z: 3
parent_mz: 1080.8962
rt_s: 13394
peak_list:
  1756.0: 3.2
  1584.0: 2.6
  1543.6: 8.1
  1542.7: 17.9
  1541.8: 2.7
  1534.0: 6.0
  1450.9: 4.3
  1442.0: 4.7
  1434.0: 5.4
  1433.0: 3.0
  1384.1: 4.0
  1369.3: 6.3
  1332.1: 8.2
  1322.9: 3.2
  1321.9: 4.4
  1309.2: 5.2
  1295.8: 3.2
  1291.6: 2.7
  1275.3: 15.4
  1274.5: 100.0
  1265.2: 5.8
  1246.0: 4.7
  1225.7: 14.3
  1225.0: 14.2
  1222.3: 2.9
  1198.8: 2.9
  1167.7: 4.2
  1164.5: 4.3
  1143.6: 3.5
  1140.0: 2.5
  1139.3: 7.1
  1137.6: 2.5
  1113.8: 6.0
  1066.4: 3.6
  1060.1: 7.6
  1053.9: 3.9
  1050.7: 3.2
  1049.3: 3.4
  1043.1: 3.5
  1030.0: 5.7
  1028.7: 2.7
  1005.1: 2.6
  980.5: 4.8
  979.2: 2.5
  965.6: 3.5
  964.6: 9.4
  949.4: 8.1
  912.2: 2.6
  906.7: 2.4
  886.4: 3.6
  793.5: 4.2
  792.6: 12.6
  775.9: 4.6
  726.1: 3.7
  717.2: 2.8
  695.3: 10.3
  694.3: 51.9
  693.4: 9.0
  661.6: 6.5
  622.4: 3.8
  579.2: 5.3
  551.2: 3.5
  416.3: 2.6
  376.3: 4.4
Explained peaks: 376.3 = y1 | 622.4 = y3 | 693.4 = y4 | 792.6 = y5 | 964.6 = y7 | 1321.9 = y8 | 661.6 = y8(2+) | 1450.9 = y9 | 726.1 = y9(2+) | 912.2 = y12(2+) | 1113.8 = y16(2+) | 1332.1 = y20(2+) | 416.3 = b2 | 579.2 = b3 | 694.3 = b4 | 1143.6 = b9 | 1139.3 = b16(2+) | 1167.7 = b17(2+) | 1225.0 = b18(2+) | 1265.2 = y19-18(2+) | 551.2 = a3 | 886.4 = a6 | 1274.5 = y19(2+) or b19(2+) | 695.3 = b4+i | 793.5 = y5+i | 965.6 = y7+i | 1322.9 = y8+i
Putative peptide: [TMT6plex]-EGYN[Deamidated]GYTGAFQC[Carbamidomethyl]LVEK[TMT6plex]GDVAFVK[TMT6plex], probability 95%
Formula: C139[13C]12H229N30[15N]3O43S | Matched intensity: 62% | Observed mass: 3239.667 Da | Stretches of unproven order: E1-G2, G5-T7, G8-A9, F10-Q11, C12-V14, F21-V22

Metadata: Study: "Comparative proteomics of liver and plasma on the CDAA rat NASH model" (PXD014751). This sample is of Rattus norvegicus origin. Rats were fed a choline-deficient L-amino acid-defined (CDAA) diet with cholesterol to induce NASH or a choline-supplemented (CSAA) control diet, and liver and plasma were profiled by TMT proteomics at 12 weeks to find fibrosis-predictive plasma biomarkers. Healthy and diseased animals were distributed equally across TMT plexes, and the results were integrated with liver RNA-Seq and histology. Conditions of this sample: strain: Han Wistar (RjHan:WI); time: 12 weeks on diet; diet: CDAA and CSAA animals mixed in one TMT plex. The enzyme used for digestion was trypsin. Mass spectrometer: Orbitrap Fusion Lumos. Fragmentation method: CID. Fragment m/z values are accurate only to about 0.5.